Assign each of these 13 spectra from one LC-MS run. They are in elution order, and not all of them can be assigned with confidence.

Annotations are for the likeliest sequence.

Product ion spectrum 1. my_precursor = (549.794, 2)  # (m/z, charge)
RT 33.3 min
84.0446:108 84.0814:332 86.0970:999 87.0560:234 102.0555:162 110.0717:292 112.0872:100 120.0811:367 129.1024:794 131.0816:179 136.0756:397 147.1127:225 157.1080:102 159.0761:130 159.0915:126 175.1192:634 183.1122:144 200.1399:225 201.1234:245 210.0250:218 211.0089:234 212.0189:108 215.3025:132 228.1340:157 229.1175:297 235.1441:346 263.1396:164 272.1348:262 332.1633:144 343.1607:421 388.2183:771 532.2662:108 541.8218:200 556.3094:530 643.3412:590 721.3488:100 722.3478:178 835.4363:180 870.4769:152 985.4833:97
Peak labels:
m/z 147.1127: y1 +K
m/z 388.2183: y4 +PGS
m/z 556.3094: y6 +PA
m/z 643.3412: y7 +S
m/z 870.4769: y9 +NL
m/z 985.4833: y10 +N[+0.9840]
m/z 229.1175: b2 +LN[+0.9840]
m/z 343.1607: b3 +N
m/z 129.1024: y1-18
m/z 201.1234: a2
m/z 84.0814: K-17 immonium
m/z 86.0970: L/I immonium
m/z 87.0560: N immonium
Best candidate: LN[+0.9840]NLSPAPGSK, probability 0.95
Monoisotopic mass: 1097.5717 Da
Explained intensity: 51%

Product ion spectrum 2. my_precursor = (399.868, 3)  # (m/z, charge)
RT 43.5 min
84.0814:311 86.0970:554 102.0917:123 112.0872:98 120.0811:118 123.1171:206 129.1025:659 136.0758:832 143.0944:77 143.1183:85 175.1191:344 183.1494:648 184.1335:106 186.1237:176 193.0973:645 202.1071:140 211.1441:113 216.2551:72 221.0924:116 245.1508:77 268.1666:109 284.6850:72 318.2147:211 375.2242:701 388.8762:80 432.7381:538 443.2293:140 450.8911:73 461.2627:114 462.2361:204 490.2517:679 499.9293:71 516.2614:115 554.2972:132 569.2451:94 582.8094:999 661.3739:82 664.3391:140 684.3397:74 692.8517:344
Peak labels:
m/z 175.1191: y1 +R
m/z 569.2451: y4 +GC[+71.0371]Y
m/z 516.2614: b4
m/z 86.0970: L/I immonium
m/z 112.0872: R-17 immonium
m/z 136.0758: Y immonium
Best candidate: RLMDLGC[+71.0371]YR, probability 0.35

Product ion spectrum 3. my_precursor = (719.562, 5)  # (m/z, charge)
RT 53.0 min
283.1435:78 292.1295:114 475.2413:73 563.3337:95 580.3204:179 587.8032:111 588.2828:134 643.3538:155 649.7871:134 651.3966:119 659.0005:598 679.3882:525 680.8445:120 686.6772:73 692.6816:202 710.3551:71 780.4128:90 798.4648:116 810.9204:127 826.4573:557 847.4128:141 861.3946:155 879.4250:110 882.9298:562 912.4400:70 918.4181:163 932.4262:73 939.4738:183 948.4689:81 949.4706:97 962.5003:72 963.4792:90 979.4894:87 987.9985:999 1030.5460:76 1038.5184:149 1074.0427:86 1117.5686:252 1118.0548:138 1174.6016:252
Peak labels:
m/z 643.3538: y6
m/z 780.4128: y7 +H
m/z 1030.5460: y9 +IH
m/z 847.4128: y16^2
m/z 882.9298: y17^2 +A
m/z 939.4738: y18^2 +I
m/z 987.9985: y19^2 +P
m/z 659.0005: y19^3
m/z 1038.5184: y20^2 +T
m/z 692.6816: y20^3
m/z 1074.0427: y21^2 +A
m/z 580.3204: b6
m/z 679.3882: b7 +V
m/z 826.4573: b8 +F
m/z 1117.5686: b10 +YQ
m/z 1174.6016: b11 +G
m/z 587.8032: b11^2
m/z 680.8445: b12^2 +W
m/z 979.4894: y19-17^2
m/z 651.3966: a7
m/z 798.4648: a8
m/z 292.1295: internal-YQ
Best candidate: RTPPAGVFYQGWSATPIAN[-17.0265]GSLGHDIHHPRGDAK, probability 0.35

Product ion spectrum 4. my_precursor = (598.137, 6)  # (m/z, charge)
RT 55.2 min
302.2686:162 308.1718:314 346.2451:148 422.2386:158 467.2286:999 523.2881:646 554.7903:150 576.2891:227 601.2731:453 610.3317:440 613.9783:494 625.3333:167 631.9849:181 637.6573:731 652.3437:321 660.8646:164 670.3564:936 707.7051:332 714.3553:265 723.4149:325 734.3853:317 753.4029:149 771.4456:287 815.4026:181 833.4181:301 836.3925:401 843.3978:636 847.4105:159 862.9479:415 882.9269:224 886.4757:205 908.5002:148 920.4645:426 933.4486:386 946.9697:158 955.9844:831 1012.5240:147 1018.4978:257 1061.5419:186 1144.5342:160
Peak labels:
m/z 346.2451: y3 +AKK
m/z 771.4456: y7
m/z 908.5002: y8 +H
m/z 734.3853: y13^2
m/z 862.9479: y16^2 +GSL
m/z 920.4645: y17^2 +N[+0.9840]
m/z 613.9783: y17^3
m/z 955.9844: y18^2 +A
m/z 637.6573: y18^3
m/z 1012.5240: y19^2 +I
m/z 707.7051: y20^3 +P
m/z 523.2881: b6
m/z 670.3564: b7 +F
m/z 833.4181: b8 +Y
m/z 1018.4978: b10 +QG
m/z 946.9697: y18-18^2
m/z 652.3437: b7-18
m/z 815.4026: b8-18
m/z 308.1718: internal-LGH
m/z 422.2386: internal-PPAGV
m/z 467.2286: internal-GVFY
Best candidate: TPPAGVFYQGWSATPIAN[+0.9840]GSLGHDIHHPRGDAKK, probability 0.90
Monoisotopic mass: 3582.7756 Da
Explained intensity: 63%

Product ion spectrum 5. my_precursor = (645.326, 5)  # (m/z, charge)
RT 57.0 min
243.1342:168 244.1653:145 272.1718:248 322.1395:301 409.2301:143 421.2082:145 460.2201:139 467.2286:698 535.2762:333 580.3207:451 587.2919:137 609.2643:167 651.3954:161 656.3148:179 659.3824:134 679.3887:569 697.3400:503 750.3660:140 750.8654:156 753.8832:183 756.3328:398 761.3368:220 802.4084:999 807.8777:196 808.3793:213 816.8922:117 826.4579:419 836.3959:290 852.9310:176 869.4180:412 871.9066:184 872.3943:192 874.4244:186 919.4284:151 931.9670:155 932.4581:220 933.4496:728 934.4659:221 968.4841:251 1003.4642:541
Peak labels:
m/z 272.1718: y2 +PR
m/z 409.2301: y3 +H
m/z 968.4841: y8
m/z 697.3400: y13^2
m/z 753.8832: y14^2 +I
m/z 802.4084: y15^2 +P
m/z 535.2762: y15^3
m/z 852.9310: y16^2 +T
m/z 931.9670: y18^2 +SA
m/z 580.3207: b6
m/z 679.3887: b7 +V
m/z 826.4579: b8 +F
m/z 651.3954: a7
m/z 467.2286: internal-GVFY
Best candidate: RTPPAGVFYQGWSATPIAN[-17.0265]GSLGHDIHHPR, probability 0.35

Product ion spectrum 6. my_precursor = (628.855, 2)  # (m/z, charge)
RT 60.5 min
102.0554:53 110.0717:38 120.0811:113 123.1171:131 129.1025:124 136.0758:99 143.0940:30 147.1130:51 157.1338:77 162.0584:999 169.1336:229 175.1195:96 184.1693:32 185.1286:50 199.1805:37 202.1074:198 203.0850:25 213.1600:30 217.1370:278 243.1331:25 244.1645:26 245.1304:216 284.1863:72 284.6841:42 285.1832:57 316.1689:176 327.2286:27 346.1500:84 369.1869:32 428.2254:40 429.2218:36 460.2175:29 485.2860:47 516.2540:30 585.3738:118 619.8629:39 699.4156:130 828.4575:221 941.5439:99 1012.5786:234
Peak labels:
m/z 175.1195: y1 +R
m/z 585.3738: y5
m/z 699.4156: y6 +N
m/z 828.4575: y7 +E
m/z 941.5439: y8 +I
m/z 1012.5786: y9 +A
m/z 245.1304: b2 +LM
m/z 316.1689: b3 +A
m/z 284.1863: y5-18^2
m/z 217.1370: a2
m/z 102.0554: E immonium
Best candidate: LMAIENPTLVR, probability 0.99
Monoisotopic mass: 1255.6958 Da
Explained intensity: 38%

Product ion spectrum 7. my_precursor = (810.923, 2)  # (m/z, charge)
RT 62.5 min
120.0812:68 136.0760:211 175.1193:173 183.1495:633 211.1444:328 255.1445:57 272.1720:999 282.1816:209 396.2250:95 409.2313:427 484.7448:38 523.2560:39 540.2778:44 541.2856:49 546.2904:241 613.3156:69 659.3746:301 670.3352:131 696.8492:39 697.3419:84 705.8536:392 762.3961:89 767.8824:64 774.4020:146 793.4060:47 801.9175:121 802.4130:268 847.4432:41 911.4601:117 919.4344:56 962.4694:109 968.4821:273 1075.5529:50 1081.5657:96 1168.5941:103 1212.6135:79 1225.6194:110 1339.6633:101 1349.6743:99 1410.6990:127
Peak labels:
m/z 175.1193: y1 +R
m/z 272.1720: y2 +P
m/z 409.2313: y3 +H
m/z 546.2904: y4 +H
m/z 659.3746: y5 +I
m/z 774.4020: y6 +D
m/z 911.4601: y7 +H
m/z 968.4821: y8 +G
m/z 484.7448: y8^2
m/z 1081.5657: y9 +L
m/z 541.2856: y9^2
m/z 1168.5941: y10 +S
m/z 1225.6194: y11 +G
m/z 613.3156: y11^2
m/z 1339.6633: y12 +N
m/z 670.3352: y12^2
m/z 1410.6990: y13 +A
m/z 705.8536: y13^2
m/z 762.3961: y14^2 +I
m/z 211.1444: b2 +PI
m/z 282.1816: b3 +A
m/z 396.2250: b4 +N
m/z 540.2778: b6 +GS
m/z 847.4432: b9 +LGH
m/z 962.4694: b10 +D
m/z 1075.5529: b11 +I
m/z 1212.6135: b12 +H
m/z 1349.6743: b13 +H
m/z 255.1445: y2-17
m/z 696.8492: y13-18^2
m/z 697.3419: y13-17^2
m/z 523.2560: b6-17
m/z 183.1495: a2
m/z 801.9175: parent-18^2
m/z 802.4130: parent-17^2
Best candidate: PIANGSLGHDIHHPR, probability 0.99
Monoisotopic mass: 1619.8281 Da
Explained intensity: 93%

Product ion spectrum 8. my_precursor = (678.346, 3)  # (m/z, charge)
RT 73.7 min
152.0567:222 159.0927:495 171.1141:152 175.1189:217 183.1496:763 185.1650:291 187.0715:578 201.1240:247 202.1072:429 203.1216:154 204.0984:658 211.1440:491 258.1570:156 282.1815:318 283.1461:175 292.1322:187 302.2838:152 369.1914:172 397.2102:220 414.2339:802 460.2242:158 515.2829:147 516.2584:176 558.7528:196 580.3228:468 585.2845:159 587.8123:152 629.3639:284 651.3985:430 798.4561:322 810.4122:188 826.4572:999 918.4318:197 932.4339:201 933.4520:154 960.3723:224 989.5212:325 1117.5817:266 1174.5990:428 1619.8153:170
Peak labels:
m/z 204.0984: y2 +AN
m/z 414.2339: y4 +PI
m/z 515.2829: y5 +T
m/z 258.1570: b2 +RT
m/z 580.3228: b6
m/z 826.4572: b8 +VF
m/z 989.5212: b9 +Y
m/z 1117.5817: b10 +Q
m/z 1174.5990: b11 +G
m/z 587.8123: b11^2
m/z 1619.8153: b15
m/z 810.4122: b15^2
m/z 187.0715: y2-17
m/z 397.2102: y4-17
m/z 183.1496: internal-PI-28
m/z 211.1440: internal-PI
m/z 282.1815: internal-PIA
m/z 292.1322: internal-YQ
m/z 159.0927: W immonium
Best candidate: RTPPAGVFYQGWSATPIAN, probability 0.99
Monoisotopic mass: 2032.0167 Da
Explained intensity: 62%

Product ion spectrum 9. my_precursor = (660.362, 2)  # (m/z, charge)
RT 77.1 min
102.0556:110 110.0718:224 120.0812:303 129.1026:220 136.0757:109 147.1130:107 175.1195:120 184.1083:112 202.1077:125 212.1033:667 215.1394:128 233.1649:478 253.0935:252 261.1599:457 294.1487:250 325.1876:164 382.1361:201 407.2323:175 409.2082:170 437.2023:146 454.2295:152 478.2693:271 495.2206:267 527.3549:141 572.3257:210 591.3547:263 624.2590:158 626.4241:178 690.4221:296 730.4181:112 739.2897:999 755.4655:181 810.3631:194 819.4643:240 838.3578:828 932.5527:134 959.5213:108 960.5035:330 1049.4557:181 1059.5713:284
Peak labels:
m/z 175.1195: y1 +R
m/z 730.4181: y6
m/z 960.5035: y8 +TE
m/z 1059.5713: y9 +V
m/z 261.1599: b2 +IF
m/z 233.1649: a2
m/z 102.0556: E immonium
m/z 120.0812: F immonium
Best candidate: IFVTELEQ[+0.9840]AIR, probability 0.50

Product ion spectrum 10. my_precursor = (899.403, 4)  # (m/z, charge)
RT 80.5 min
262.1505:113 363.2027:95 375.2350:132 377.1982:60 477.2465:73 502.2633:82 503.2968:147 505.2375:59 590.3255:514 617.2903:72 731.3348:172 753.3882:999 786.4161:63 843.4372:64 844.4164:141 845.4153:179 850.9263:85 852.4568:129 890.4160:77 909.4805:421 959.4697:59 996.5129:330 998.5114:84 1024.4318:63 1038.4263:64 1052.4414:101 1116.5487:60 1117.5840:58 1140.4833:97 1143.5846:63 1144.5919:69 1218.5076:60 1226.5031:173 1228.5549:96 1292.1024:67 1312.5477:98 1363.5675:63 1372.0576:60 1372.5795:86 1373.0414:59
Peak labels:
m/z 262.1505: y2 +SR
m/z 375.2350: y3 +I
m/z 503.2968: y4 +Q
m/z 590.3255: y5 +S
m/z 753.3882: y6 +Y
m/z 377.1982: y6^2
m/z 852.4568: y7 +V
m/z 909.4805: y8 +G
m/z 996.5129: y9 +S
m/z 1143.5846: y10 +F
m/z 1292.1024: y23^2
m/z 505.2375: b6
m/z 1140.4833: b12
m/z 1226.5031: b23^2
m/z 1372.0576: b26^2 +FSG
m/z 1363.5675: b26-17^2
m/z 477.2465: a6
m/z 1144.5919: y10 13C
Best candidate: GGLYGGPSYC[+57.0215]GAPTSQRN[+0.9840]DYFSDFSGVYSQISR, probability 0.55 / GGLYGGPSYC[+57.0215]GAPTSQ[+0.9840]RNDYFSDFSGVYSQISR, probability 0.25
The doubt is over which residue is modified.

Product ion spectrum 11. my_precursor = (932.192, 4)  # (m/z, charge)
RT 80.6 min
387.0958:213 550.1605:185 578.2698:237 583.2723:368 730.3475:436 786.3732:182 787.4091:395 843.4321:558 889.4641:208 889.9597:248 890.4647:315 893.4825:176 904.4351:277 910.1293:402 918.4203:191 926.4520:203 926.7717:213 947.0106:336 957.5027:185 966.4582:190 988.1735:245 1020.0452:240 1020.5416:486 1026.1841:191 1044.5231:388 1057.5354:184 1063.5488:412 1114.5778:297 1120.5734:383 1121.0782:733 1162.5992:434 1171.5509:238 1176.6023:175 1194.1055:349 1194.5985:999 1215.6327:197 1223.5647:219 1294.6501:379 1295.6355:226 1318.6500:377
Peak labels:
m/z 730.3475: y7
m/z 843.4321: y8 +L
m/z 1114.5778: y11 +GTL
m/z 1215.6327: y12 +T
m/z 1318.6500: y13 +C
m/z 926.7717: y27^3
m/z 1223.5647: b12
Best candidate: AYDNATAAVAKM[+15.9949]VFTSSADGGSYICTGTLLNNGNSPK, probability 0.60

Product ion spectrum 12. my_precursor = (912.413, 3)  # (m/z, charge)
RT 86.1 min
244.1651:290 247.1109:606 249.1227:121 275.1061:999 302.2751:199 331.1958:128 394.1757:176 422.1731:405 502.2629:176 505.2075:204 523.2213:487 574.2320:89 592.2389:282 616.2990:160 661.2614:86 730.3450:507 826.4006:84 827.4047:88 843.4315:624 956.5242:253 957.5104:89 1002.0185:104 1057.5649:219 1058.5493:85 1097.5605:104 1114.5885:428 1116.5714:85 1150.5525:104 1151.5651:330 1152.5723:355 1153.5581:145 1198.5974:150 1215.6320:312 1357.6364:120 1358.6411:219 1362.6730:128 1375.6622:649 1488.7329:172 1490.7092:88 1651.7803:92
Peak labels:
m/z 244.1651: y2 +PK
m/z 331.1958: y3 +S
m/z 502.2629: y5 +GN
m/z 616.2990: y6 +N
m/z 730.3450: y7 +N
m/z 843.4315: y8 +L
m/z 956.5242: y9 +L
m/z 1057.5649: y10 +T
m/z 1114.5885: y11 +G
m/z 1215.6320: y12 +T
m/z 1375.6622: y13 +C[+57.0215]
m/z 1488.7329: y14 +I
m/z 1651.7803: y15 +Y
m/z 826.4006: y15^2
m/z 275.1061: b2 +[+27.9949]-M[+15.9949]V
m/z 422.1731: b3 +F
m/z 523.2213: b4 +T
m/z 1097.5605: y11-17
m/z 1198.5974: y12-17
m/z 1357.6364: y13-18
m/z 1358.6411: y13-17
m/z 505.2075: b4-18
m/z 592.2389: b5-18
m/z 247.1109: a2
m/z 394.1757: a3
m/z 249.1227: internal-FT
Best candidate: [+27.9949]-M[+15.9949]VFTSSADGGSYIC[+57.0215]TGTLLNNGNSPK, probability 0.90
Monoisotopic mass: 2734.2214 Da
Explained intensity: 80%

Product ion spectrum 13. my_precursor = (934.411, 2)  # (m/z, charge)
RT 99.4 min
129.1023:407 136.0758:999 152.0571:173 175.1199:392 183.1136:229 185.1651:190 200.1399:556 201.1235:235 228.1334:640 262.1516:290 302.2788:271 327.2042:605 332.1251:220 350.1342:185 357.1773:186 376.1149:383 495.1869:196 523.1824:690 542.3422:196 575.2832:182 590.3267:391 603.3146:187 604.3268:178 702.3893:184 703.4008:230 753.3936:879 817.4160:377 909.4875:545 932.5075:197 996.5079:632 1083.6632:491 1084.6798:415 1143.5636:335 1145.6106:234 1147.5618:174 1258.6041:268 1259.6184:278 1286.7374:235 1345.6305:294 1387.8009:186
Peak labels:
m/z 175.1199: y1 +R
m/z 262.1516: y2 +S
m/z 590.3267: y5 +SQI
m/z 753.3936: y6 +Y
m/z 909.4875: y8 +GV
m/z 996.5079: y9 +S
m/z 1143.5636: y10 +F
m/z 1258.6041: y11 +D
m/z 1345.6305: y12 +S
m/z 376.1149: b3 +N[-17.0265]DY
m/z 523.1824: b4 +F
m/z 495.1869: a4
m/z 183.1136: internal-IS-18
m/z 201.1235: internal-IS
m/z 332.1251: internal-FSD-18
m/z 350.1342: internal-FSD
m/z 136.0758: Y immonium
m/z 1259.6184: y11 13C
Best candidate: N[-17.0265]DYFSDFSGVYSQISR, probability 0.70

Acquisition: Proteins were cut into peptides with trypsin. The spectra come from Q Exactive HF-X, and fragmentation was by HCD.